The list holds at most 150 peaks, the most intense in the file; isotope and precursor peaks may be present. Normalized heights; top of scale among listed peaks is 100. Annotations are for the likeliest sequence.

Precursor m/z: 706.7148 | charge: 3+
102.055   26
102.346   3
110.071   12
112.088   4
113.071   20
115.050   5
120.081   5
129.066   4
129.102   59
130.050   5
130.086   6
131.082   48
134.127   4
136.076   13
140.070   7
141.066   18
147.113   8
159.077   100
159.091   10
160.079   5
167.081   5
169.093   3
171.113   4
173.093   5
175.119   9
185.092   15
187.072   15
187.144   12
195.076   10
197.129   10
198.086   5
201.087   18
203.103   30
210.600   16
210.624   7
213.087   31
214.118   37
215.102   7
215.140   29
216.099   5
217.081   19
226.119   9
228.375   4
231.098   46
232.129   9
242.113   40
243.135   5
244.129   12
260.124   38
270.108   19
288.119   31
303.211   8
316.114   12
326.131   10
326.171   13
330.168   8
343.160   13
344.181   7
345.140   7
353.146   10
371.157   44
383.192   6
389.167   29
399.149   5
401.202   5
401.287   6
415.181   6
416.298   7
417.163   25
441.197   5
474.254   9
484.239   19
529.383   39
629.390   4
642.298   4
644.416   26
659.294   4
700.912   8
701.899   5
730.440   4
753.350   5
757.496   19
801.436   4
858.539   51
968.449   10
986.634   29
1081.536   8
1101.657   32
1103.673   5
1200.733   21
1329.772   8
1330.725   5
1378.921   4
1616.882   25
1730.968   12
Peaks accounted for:
  147.113 y1 +K
  303.211 y2 +R
  416.298 y3 +L
  529.383 y4 +I
  644.416 y5 +D
  757.496 y6 +I
  858.539 y7 +T
  986.634 y8 +K
  1101.657 y9 +D
  1200.733 y10 +V
  1329.772 y11 +E
  700.912 y12++ +A
  1616.882 y14 +TD
  159.077 b2 +TG
  260.124 b3 +T
  389.167 b4 +E
  129.102 y1-H2O
  130.086 y1-NH3
  141.066 b2-H2O
  242.113 b3-H2O
  371.157 b4-H2O
  484.239 b5-H2O
  131.082 a2
  232.129 a3
  173.093 AE-CO internal
  187.072 DA internal
  187.144 IT-CO internal
  197.129 IT-H2O internal
  201.087 AE internal
  203.103 TE-CO internal
  213.087 TE-H2O internal
  215.102 VD internal
  215.140 IT internal
  217.081 TD internal
  231.098 TE internal
  243.135 EI internal
  244.129 DK internal
  270.108 GTE-H2O internal
  288.119 GTE internal
  316.114 DAE internal
  326.171 TEI-H2O internal
  330.168 ITD internal
  344.181 TEI internal
  401.202 GTEI internal
  415.181 DAEV internal
  417.163 TDAE internal
  102.055 imm E
  112.088 imm R-NH3
  160.079 b2 iso1
Peptide candidates:
* TGTEITDAEVDKTIDILRK	confident
Modifications: none
Formula: C90H156N24O34
Calculated mass: 2117.1216 Da
Mass error: +0.5 ppm
Bond coverage: 16 of 18
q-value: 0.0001
From protein: Trigger factor (tig, Q0KBK5)
Location: 129-147

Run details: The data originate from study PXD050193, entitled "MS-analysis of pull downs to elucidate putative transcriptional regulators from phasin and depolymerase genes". The sample originates from Cupriavidus necator H16. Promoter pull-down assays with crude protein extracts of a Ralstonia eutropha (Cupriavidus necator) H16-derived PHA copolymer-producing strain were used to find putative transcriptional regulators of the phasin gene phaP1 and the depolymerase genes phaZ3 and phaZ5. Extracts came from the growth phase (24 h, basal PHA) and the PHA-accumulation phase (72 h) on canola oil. Conditions of this sample: strain: Re2058/pCB113 (derived from H16); material: promoter pull-down eluate from crude protein extract; medium: mineral salts medium with canola oil and urea; treatment: promoter DNA pull-down. Cleaved with trypsin. The peptides were measured on Q Exactive HF. The peak lists were processed by MaxQuant, which moves fragments of known charge to their 1+ m/z.